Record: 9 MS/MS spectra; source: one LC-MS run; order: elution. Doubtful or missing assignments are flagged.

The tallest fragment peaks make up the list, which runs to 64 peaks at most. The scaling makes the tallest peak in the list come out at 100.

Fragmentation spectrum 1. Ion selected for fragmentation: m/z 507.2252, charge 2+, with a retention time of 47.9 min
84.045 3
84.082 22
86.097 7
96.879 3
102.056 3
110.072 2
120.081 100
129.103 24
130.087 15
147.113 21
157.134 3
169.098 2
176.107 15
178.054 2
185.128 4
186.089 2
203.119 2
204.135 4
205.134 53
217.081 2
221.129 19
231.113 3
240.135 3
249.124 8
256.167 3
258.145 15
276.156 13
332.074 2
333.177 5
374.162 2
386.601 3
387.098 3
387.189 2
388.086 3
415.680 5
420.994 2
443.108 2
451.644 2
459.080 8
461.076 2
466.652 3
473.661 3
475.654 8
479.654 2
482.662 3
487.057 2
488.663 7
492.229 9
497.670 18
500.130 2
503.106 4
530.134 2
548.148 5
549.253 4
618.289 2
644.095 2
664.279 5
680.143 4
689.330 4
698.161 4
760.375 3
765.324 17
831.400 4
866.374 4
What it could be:
1. FTTD(+57.02)SEEK	moderate
2. FTTDSE(+57.02)EK	very low
The site of the modification is ambiguous.
Neutral mass: 1012.436 Da
Labelled peaks (best match):
84.05	imm. E-H2O
84.08	imm. K-NH3
102.06	imm. E
120.08	imm. F
129.10	y1-H2O+
130.09	y1-NH3+
147.11	y1+
217.08	int SE
221.13	a2+
231.11	b2-H2O+
249.12	b2+
258.15	y2-H2O+
276.16	y2+
374.16	y6-H2O++
387.19	y3-H2O+
492.23	y4+
664.28	y5+
765.32	y6+
866.37	y7+

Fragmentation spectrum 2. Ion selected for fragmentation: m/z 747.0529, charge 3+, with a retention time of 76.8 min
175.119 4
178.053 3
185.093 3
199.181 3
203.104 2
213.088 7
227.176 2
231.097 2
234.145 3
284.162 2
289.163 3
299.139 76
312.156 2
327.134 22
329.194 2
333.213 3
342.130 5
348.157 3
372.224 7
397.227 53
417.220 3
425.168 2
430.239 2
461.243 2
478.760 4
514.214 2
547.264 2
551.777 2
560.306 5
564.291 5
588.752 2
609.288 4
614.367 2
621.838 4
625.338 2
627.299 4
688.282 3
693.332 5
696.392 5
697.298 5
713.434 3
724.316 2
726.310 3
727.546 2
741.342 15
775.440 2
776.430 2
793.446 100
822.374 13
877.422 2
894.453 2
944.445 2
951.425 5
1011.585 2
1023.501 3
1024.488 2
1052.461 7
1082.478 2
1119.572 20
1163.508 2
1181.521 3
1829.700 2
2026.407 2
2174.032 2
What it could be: no confident match
Neutral mass: 2238.137 Da

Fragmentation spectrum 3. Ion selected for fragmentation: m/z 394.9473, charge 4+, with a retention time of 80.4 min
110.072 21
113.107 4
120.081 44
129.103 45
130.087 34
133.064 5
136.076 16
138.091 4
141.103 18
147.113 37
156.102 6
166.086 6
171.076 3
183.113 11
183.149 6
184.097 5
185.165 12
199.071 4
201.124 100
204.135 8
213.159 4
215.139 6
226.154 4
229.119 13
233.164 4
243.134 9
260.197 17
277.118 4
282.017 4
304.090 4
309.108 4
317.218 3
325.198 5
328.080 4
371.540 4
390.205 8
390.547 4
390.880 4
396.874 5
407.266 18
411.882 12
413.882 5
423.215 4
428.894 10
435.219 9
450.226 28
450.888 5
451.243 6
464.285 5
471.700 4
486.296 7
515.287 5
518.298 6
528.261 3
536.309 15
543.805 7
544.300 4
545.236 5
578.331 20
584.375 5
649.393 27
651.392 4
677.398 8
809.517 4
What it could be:
1. DLDM(+15.99)K(+57.02)DHLEFLK	very low
2. DLD(+57.02)M(+15.99)KDHLEFLK	very low
3. DLDM(+15.99)KDH(+57.02)LEFLK	very low
4. (+57.02)-DLDM(+15.99)KDHLEFLK	very low
The site of the modification is ambiguous.
Neutral mass: 1575.760 Da
Labelled peaks (best match):
110.07	imm. H
120.08	imm. F
129.10	y1-H2O+
130.09	y1-NH3+
147.11	y1+
201.12	a2+
204.14	y3++
215.14	int LE-CO
229.12	b2+
243.13	int LE
260.20	y2+
277.12	int EF
325.20	y5++
390.21	int LEF
407.27	y3+
411.88	y9+++
450.23	y10+++
451.24	y7++
518.30	y4-H2O+
536.31	y4+
543.81	y8++
649.39	y5+

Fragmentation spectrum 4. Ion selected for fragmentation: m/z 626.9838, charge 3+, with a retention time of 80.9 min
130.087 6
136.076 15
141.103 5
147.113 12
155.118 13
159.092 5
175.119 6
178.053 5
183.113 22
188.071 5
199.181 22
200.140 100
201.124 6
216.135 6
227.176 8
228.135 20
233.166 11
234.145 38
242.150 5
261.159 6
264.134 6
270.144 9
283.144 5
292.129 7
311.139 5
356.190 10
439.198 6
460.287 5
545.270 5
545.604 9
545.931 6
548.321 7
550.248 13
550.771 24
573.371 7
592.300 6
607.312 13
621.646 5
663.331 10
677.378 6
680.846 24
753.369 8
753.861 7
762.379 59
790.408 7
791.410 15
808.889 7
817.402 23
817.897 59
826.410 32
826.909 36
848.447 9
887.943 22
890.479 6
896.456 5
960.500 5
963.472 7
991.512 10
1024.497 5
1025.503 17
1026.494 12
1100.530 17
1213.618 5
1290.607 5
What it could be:
1. NLQYFIHDK(+57.02)ISNDSK	moderate
Neutral mass: 1877.930 Da
Labelled peaks:
130.09	y1-NH3+
136.08	imm. Y
147.11	y1+
183.11	int IS-H2O
200.14	a2+
201.12	int IS
216.14	y2-H2O+
228.14	b2+
233.17	int FI-CO
234.15	y2+
242.15	int LQ
261.16	int FI
264.13	int QY-CO
283.14	int YF-CO
292.13	int QY
311.14	int YF
356.19	b3+
439.20	int QYF
550.25	y5+
550.77	y9++
607.31	y10++
663.33	y6+
680.85	y11++
753.37	y12-H2O++
753.86	y12-NH3++
762.38	y12++
817.40	y13-H2O++
817.90	y13-NH3++
826.41	y13++
826.91	y13++ isotope
848.45	y7+
963.47	y8+
1100.53	y9+
1213.62	y10+

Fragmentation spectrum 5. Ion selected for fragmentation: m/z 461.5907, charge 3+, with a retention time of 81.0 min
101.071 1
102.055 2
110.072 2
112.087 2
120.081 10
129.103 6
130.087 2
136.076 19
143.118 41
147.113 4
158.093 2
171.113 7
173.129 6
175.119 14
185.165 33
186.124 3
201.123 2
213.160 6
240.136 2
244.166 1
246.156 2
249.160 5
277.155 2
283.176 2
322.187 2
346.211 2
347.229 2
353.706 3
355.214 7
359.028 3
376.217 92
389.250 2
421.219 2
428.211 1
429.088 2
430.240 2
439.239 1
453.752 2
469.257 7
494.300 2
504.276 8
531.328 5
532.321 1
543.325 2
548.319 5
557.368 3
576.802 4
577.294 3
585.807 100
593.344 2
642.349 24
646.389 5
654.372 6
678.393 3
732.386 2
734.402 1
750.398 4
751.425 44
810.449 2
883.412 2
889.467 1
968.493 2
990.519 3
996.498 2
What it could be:
1. VIYTRW(+15.99)PYLR	moderate
Neutral mass: 1381.750 Da
Labelled peaks:
112.09	imm. R-NH3
136.08	imm. Y
158.09	y1-NH3+
175.12	y1+
185.17	a2+
213.16	b2+
249.16	int IY-CO
277.16	int IY
421.22	int YTR
453.75	y6++
504.28	y7++
548.32	y4+
576.80	y8-H2O++
577.29	y8-NH3++
585.81	y8++
642.35	y9++
750.40	y5+
889.47	y6-NH3+
990.52	y7-NH3+

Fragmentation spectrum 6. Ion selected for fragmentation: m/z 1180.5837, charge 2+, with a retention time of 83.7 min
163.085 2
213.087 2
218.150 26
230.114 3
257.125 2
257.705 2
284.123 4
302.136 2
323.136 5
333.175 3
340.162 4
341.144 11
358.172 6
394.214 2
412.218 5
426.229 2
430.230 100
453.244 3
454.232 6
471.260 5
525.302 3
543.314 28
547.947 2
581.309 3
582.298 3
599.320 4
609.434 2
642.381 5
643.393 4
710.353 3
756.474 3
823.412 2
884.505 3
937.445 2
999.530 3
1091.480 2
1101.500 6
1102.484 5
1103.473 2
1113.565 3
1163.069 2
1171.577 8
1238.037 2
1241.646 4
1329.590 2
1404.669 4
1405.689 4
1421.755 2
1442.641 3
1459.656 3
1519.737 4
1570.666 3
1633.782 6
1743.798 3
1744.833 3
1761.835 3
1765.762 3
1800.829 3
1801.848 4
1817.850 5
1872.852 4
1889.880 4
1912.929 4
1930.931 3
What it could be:
1. QTQLQQNNYQ(+0.98)NDELVIPDAK	very low
2. QTQLQQNN(+0.98)YQNDELVIPDAK	very low
3. QTQLQQNNYQN(+0.98)DELVIPDAK	very low
The site of the modification is ambiguous.
Neutral mass: 2359.153 Da
Labelled peaks (best match):
213.09	b2-NH3+
218.15	y2+
230.11	b2+
257.13	int QQ
284.12	int PDA
333.18	y3+
340.16	b3-H2O+
341.14	b3-NH3+
358.17	b3+
412.22	y4-H2O+
430.23	y4+
453.24	b4-H2O+
454.23	b4-NH3+
471.26	b4+
525.30	y5-H2O+
543.31	y5+
581.31	b5-H2O+
582.30	b5-NH3+
599.32	b5+
642.38	y6+
710.35	b6-NH3+
823.41	b7-H2O+
884.51	y8+
937.45	b8-H2O+
999.53	y9+
1101.50	b9-NH3+
1113.57	y10+
1171.58	precursor-H2O++
1405.69	y12+
1519.74	y13+
1633.78	y14+
1743.80	y15-H2O+
1744.83	y15-NH3+
1761.84	y15+
1800.83	b15-NH3+
1817.85	b15+
1872.85	y16-NH3+
1889.88	y16+
1912.93	b16-H2O+
1930.93	b16+

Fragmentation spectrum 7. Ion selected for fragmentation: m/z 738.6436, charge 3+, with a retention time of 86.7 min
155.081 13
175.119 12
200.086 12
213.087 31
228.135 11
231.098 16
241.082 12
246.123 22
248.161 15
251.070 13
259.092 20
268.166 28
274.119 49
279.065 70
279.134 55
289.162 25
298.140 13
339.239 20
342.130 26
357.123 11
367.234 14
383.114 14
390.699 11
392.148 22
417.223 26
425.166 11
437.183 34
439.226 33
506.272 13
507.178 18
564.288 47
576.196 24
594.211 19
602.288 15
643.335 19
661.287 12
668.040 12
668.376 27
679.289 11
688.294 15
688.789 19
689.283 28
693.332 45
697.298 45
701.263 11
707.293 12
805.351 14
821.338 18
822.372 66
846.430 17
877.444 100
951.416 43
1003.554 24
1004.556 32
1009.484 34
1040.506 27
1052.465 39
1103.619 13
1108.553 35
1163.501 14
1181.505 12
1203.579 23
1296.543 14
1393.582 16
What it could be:
1. M(+31.99)DLDSINPDETEEEFQNR	high
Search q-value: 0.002
Neutral mass: 2212.909 Da
Labelled peaks:
175.12	y1+
213.09	int PD
228.14	int IN
231.10	int ET
241.08	int EE-H2O
251.07	a2+
259.09	int EE
279.07	b2+
289.16	y2+
342.13	int PDE
392.15	b3+
417.22	y3+
507.18	b4+
564.29	y4+
576.20	b5-H2O+
594.21	b5+
688.29	y11-H2O++
688.79	y11-NH3++
689.28	b6-H2O+
693.33	y5+
697.30	y11++
701.26	int PDETEE
707.29	b6+
805.35	y6-NH3+
821.34	b7+
822.37	y6+
951.42	y7+
1052.47	y8+
1163.50	y9-H2O+
1181.51	y9+
1296.54	y10+
1393.58	y11+

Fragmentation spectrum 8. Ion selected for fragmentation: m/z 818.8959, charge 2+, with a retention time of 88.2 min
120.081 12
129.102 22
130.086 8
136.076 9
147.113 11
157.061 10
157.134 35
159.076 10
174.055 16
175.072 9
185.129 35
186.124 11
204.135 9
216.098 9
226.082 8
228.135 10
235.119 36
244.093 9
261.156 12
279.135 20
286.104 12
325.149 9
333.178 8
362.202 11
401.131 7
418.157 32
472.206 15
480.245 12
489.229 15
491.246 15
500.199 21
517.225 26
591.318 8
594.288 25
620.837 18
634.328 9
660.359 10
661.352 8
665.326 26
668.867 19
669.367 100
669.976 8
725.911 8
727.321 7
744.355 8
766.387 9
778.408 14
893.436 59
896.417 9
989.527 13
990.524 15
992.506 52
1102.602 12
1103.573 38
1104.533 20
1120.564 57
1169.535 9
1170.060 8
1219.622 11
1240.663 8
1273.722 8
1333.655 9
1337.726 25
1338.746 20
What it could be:
1. SSENVQVDLANFE(+57.02)K	moderate
Neutral mass: 1635.777 Da
Labelled peaks:
120.08	imm. F
129.10	y1-H2O+
130.09	y1-NH3+
147.11	y1+
157.06	b2-H2O+
175.07	b2+
286.10	b3-H2O+
333.18	y2+
401.13	b4-NH3+
418.16	b4+
480.25	y3+
489.23	a5+
500.20	b5-NH3+
517.23	b5+
594.29	y4+
665.33	y5+
727.32	b7-NH3+
744.36	b7+
778.41	y6+
893.44	y7+
992.51	y8+
1120.56	y9+
1219.62	y10+

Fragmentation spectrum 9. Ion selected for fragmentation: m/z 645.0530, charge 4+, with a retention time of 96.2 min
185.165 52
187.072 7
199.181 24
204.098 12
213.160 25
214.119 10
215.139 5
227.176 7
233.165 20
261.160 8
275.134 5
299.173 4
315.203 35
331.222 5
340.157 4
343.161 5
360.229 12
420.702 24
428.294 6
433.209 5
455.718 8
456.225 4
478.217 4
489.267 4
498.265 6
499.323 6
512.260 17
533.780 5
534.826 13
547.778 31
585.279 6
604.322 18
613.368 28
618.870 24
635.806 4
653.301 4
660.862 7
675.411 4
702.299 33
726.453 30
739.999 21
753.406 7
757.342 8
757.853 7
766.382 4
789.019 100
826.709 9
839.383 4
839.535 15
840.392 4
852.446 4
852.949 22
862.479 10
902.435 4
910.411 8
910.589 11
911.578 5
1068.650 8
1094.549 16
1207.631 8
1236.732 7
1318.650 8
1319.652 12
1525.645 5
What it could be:
1. VIFLGDYAYGGETTIDGYSSDRR, carrying a sodium ion in place of a proton (+21.982 Da) at an undetermined site	low
Neutral mass: 2576.183 Da
Labelled peaks:
185.17	a2+
213.16	b2+
331.22	y2+
360.23	b3+
420.70	y7++
478.22	y8++
585.28	y10++
635.81	y11++
702.30	y19+++
740.00	y20+++
757.34	y14++
789.02	y21+++
826.71	y22+++
840.39	y7+

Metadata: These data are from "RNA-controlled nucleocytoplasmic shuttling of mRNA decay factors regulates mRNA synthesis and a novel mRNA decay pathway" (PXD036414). Species: Saccharomyces cerevisiae. Conditions of this sample: treatment: anti-FLAG pull-down (bait Xrn1-FLAG); extract: SDS-PAGE in-gel tryptic digest. Protease used: trypsin. MS/MS on Q Exactive, fragmentation by HCD.